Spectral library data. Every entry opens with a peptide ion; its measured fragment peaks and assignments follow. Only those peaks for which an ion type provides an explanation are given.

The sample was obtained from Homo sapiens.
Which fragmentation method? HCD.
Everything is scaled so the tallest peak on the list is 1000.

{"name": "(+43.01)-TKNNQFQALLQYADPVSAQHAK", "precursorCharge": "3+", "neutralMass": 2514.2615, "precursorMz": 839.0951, "mass_to_charge": [185.129, 197.128, 201.123, 242.150, 256.129, 273.155, 276.133, 350.134, 355.204, 357.151, 388.686, 419.232, 452.715, 479.721, 483.268, 488.237, 501.243, 544.778, 554.305, 612.276, 620.313, 629.291, 641.339, 649.317, 759.344, 819.435, 837.457, 887.398, 904.436, 952.484, 958.432, 975.464, 1023.517, 1071.522, 1088.551, 1122.052, 1168.575, 1184.599, 1186.588, 1297.623, 1314.644, 1427.734], "relInt": [57, 52, 78, 175, 68, 123, 83, 54, 178, 56, 80, 194, 153, 81, 92, 362, 52, 103, 74, 81, 71, 143, 258, 67, 61, 65, 1000, 56, 66, 382, 127, 162, 451, 91, 76, 63, 59, 63, 437, 197, 169, 98], "annotation": ["AL internal", "PV internal", "y2-NH3+", "LQ internal", "b2-NH3+", "b2+", "QF internal", "YAD internal", "y3+", "NNQ internal", "b6++", "y8++", "b7++", "b8-NH3++", "y4+", "b8++", "b4+", "b9++", "y5+", "b5-NH3+", "PVSAQH internal", "b5+", "y6+", "y12-NH3++", "b6-NH3+", "y8-H2O+", "y8+", "b7-NH3+", "b7+", "y9+", "b8-NH3+", "b8+", "y10+", "b9-NH3+", "b9+", "y20++", "y11-H2O+", "b10-NH3+", "y11+", "y12-NH3+", "y12+", "y13+"]}
Estimated probability: 99%